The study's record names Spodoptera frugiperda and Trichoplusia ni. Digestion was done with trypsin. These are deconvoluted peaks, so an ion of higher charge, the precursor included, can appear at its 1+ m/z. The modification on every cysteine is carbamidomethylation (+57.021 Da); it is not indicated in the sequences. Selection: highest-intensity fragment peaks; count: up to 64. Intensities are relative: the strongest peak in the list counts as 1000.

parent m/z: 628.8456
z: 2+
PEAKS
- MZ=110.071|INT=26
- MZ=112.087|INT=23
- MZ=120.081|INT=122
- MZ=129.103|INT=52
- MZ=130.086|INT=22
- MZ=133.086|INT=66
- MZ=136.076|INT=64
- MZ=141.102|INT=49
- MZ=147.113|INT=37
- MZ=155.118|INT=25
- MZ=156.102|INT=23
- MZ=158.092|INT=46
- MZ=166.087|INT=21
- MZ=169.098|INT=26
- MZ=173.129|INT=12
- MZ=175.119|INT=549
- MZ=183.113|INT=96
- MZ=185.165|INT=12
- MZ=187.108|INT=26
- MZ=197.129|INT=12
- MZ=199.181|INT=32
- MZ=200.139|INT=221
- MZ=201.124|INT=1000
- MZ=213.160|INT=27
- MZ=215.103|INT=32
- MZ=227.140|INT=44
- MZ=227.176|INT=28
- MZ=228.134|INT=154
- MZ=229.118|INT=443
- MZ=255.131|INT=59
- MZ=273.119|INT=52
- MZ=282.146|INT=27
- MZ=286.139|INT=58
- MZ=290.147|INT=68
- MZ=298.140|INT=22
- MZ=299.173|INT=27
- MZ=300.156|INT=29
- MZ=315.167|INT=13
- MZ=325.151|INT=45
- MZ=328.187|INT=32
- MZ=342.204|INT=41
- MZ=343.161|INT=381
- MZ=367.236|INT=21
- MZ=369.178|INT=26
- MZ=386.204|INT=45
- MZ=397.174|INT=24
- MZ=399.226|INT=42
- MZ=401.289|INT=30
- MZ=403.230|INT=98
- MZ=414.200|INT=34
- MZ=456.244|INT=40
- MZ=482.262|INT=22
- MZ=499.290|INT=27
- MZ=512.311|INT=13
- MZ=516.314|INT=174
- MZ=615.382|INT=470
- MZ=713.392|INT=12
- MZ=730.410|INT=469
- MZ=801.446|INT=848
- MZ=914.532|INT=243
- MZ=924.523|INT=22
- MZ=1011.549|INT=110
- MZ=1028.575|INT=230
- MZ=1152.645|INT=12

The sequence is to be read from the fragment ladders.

Since the precursor at m/z 628.8456 has charge 2+, its neutral mass is 1255.677 Da.

y series, read from the C-terminus, beginning at water plus a proton (19.018):
y1 175.119: +156.101 = R
y2 290.147: +115.028 = D
y3 403.230: +113.083 = L/I
y4 516.314: +113.084 = L/I
y5 615.382: +99.068 = V
y6 730.410: +115.028 = D
y7 801.446: +71.036 = A
y8 914.532: +113.086 = L/I
y9 1028.575: +114.043 = N
MH+ exceeds the last y ion by 228.11, corresponding to possibly D + L/I, or E + V, or M + P

We read the b series from the N-terminus, starting from a proton (1.007):
b2 229.118: +228.111 = possibly D + L/I, or E + V, or M + P
b3 343.161: +114.043 = N
b4 456.244: +113.083 = L/I

So far the sequence reads [228.111 Da]NLADVLLDR, with masses in place of the unread parts. L stands for leucine or isoleucine, which have the same mass.

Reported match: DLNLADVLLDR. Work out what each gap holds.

DL weighs 228.111, for the gap of 228.111.
Its calculated mass is 1255.677 Da, and the precursor gives 1255.677.

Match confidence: very high, 99%
Annotation: 175.119: y1+, 290.147: y2+, 403.230: y3+, 516.314: y4+, 615.382: y5+, 730.410: y6+, 801.446: y7+, 914.532: y8+, 1028.575: y9+, 229.118: b2+, 343.161: b3+, 456.244: b4+, 158.092: y1-NH3+, 273.119: y2-NH3+, 386.204: y3-NH3+, 499.290: y4-NH3+, 1011.549: y9-NH3+, 325.151: b3-H2O+, 201.124: a2+, 315.167: a3+, 185.165: int(VL-CO), 187.108: int(DV-CO), 199.181: int(LL-CO), 200.139: int(LN-CO), 213.160: int(VL), 215.103: int(DV), 227.176: int(LL), 228.134: int(LN), 286.139: int(ADV), 299.173: int(NLA), 300.156: int(LAD), 328.187: int(DVL), 342.204: int(LLD), 399.226: int(LADV), 414.200: int(NLAD), 112.087: immonium R-NH3